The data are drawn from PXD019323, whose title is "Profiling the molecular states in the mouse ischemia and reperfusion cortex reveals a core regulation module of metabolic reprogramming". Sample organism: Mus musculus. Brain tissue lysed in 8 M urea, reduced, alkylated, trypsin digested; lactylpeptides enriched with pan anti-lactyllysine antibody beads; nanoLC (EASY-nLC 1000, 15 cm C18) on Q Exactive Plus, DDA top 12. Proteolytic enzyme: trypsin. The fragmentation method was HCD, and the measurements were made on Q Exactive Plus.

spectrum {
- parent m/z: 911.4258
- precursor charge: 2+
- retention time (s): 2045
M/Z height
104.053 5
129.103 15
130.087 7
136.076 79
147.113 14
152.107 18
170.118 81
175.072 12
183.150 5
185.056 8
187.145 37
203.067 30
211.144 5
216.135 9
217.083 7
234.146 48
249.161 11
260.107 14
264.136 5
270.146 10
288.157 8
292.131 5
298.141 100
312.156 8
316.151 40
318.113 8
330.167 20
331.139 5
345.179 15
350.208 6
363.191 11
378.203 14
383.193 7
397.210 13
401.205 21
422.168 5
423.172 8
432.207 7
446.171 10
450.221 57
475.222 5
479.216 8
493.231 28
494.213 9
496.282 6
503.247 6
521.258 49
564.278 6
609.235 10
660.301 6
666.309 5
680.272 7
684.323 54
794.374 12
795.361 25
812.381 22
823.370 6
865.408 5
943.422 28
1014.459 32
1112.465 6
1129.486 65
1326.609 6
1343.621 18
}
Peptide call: DSLYK(hib)DAMQYASESK
How sure: 90%
Modified residues: hydroxyisobutyrylation on K5
Formula: C78H120N18O30S
Calculated mass: 1820.8138 Da
Precursor mass error: +12.7 ppm
Matched intensity: 78%
Observed mass: 1820.837 Da
Residues the ladder does not order: D1-S2
Assigned peaks: y1+ = 147.113, y2+ = 234.146, y3+ = 363.191, y4+ = 450.221, y5+ = 521.258, y6+ = 684.323, y7+ = 812.381, y8+ = 943.422, y9+ = 1014.459, y10+ = 1129.486, y11+ = 1343.621, b2+ = 203.067, b3+ = 316.151, b4+ = 479.216, y1-H2O+ = 129.103, y1-NH3+ = 130.087, y2-H2O+ = 216.135, y3-H2O+ = 345.179, y4-H2O+ = 432.207, y5-H2O+ = 503.247, y6-H2O+ = 666.309, y7-H2O+ = 794.374, y7-NH3+ = 795.361, y10-NH3+ = 1112.465, b2-H2O+ = 185.056, b3-H2O+ = 298.141, a2+ = 175.072, a3+ = 288.157, int SE = 217.083, int MQ = 260.107, int QY-CO = 264.136, int QY = 292.131, int DAM = 318.113, int K(hib)D = 330.167, int YK(hib)-CO = 350.208, int YK(hib) = 378.203, int K(hib)DA = 401.205, int MQY = 423.172, int DAMQ = 446.171, int YK(hib)D = 493.231, immonium M = 104.053, immonium Y = 136.076